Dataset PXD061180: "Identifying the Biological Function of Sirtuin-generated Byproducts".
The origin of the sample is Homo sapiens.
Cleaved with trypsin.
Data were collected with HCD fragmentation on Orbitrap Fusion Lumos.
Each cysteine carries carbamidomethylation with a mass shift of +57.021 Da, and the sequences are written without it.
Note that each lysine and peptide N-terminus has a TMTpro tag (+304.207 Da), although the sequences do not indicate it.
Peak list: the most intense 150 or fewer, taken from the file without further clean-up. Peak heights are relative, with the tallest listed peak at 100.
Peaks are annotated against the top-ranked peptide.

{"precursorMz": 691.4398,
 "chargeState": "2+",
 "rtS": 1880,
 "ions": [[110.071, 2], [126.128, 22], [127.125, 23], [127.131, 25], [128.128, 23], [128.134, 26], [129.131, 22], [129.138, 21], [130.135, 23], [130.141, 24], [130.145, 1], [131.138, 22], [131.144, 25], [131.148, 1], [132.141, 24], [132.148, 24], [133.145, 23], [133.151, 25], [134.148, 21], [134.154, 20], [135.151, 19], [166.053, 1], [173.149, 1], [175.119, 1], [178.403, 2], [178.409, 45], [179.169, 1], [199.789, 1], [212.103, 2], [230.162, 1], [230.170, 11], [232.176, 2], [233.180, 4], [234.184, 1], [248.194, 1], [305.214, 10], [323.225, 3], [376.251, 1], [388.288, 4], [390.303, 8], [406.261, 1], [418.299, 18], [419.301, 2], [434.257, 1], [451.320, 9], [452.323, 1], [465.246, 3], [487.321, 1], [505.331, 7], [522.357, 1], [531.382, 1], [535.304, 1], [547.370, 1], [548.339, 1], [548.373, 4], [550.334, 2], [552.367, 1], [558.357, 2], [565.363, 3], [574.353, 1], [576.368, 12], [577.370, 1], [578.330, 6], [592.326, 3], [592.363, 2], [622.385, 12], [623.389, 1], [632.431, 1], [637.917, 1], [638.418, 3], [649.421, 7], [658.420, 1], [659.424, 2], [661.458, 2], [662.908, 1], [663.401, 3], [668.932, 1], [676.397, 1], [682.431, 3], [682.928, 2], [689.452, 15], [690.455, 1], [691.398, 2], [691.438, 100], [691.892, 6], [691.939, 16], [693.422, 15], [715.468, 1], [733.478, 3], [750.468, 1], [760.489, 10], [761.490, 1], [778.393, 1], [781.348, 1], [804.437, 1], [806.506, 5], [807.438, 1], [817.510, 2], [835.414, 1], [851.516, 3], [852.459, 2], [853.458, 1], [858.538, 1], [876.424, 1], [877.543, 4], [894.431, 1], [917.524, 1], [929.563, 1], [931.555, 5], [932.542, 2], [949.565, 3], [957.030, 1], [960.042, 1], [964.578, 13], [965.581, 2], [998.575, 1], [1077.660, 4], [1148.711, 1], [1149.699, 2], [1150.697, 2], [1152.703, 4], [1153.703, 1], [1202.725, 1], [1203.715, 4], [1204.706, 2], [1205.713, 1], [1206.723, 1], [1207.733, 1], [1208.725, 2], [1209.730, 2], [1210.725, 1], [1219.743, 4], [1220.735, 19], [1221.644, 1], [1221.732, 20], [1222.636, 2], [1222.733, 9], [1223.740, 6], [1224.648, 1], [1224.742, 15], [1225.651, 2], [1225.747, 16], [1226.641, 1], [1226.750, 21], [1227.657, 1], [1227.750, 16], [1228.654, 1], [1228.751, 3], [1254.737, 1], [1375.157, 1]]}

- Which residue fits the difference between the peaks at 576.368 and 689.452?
  The separation is 113.084, consistent with leucine or isoleucine (L/I) at residue mass 113.084.

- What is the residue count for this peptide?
  It contains 8 residues.

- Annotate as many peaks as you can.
  y1 +K = 451.32; y2 +N = 565.36; y3 +G = 622.39; y4 +A = 693.42; y5 +I = 806.51; y6 +A = 877.54; y7 +S = 964.58; b1 +L = 418.30; b2 +S = 505.33; b3 +A = 576.37; b4 +I = 689.45; b5 +A = 760.49; b6 +G = 817.51; b7 +N = 931.56; y2-NH3 = 548.34; y4-NH3 = 676.40; b2-H2O = 487.32; b3-H2O = 558.36; a1 = 390.30; a3 = 548.37; a4 = 661.46; prec-H2O++ = 682.43; prec++ = 691.44; whole tag = 305.21; reporter ion = 126.13; reporter ion = 127.13; reporter ion = 127.13; reporter ion = 128.13; reporter ion = 128.13; reporter ion = 129.13; reporter ion = 129.14; reporter ion = 130.14; reporter ion = 130.14; reporter ion = 130.15; reporter ion = 131.14; reporter ion = 131.14; reporter ion = 131.15; reporter ion = 132.14; reporter ion = 132.15; reporter ion = 133.15; reporter ion = 133.15; reporter ion = 134.15; reporter ion = 134.15; reporter ion = 135.15; b1 isotope = 419.30; y1 isotope = 452.32; b3 isotope = 577.37; y3 isotope = 623.39; prec-H2O++ isotope = 682.93; b4 isotope = 690.46; prec++ isotope = 691.94; b5 isotope = 761.49; y7 isotope = 965.58

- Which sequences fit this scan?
  LSAIAGNK
P(correct): 99%

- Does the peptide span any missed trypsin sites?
  No, none.